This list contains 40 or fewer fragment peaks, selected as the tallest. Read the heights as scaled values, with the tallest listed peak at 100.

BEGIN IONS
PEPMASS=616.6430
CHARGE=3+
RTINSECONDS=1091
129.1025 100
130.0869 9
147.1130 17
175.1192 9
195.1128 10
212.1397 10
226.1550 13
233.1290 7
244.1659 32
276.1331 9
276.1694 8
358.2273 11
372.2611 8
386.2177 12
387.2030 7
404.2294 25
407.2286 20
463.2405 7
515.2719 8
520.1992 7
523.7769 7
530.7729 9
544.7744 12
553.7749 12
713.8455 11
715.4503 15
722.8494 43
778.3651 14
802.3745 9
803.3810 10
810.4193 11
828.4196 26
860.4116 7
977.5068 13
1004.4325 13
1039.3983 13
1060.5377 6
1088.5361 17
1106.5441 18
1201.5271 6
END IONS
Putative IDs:
1. KFQPDGESDESGAKKPK [almost certain, 99%]
Modified residues: none; Precursor error: +0.6 ppm; Intensity explained: 61%; Bonds covered: 9 of 16; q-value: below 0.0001; Protein match: Pumilio homolog 3 (Pum3, Q8BKS9); Taxon: Mus musculus; Observed mass: 1846.907 Da
Marked peaks:
  129.1025 y1-H2O
  722.8494 y14 2+
  244.1659 y2
  404.2294 b3
  147.1130 y1
  715.4503 y7
  778.3651 y15-NH3 2+
  226.1550 y2-H2O
  1004.4325 b9
  386.2177 b3-H2O
  713.8455 y14-H2O 2+
  358.2273 y7 2+
  130.0869 y1-NH3
  276.1331 int. FQ
  802.3745 b7
  372.2611 y3
  276.1694 b2
  523.7769 y10 2+
  860.4116 y16 2+
  387.2030 b3-NH3

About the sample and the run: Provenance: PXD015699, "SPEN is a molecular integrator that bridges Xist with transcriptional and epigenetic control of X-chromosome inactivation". This one is from Mus musculus. The enzyme used for digestion was trypsin. Acquisition details: instrument Q Exactive HF-X, fragmentation HCD.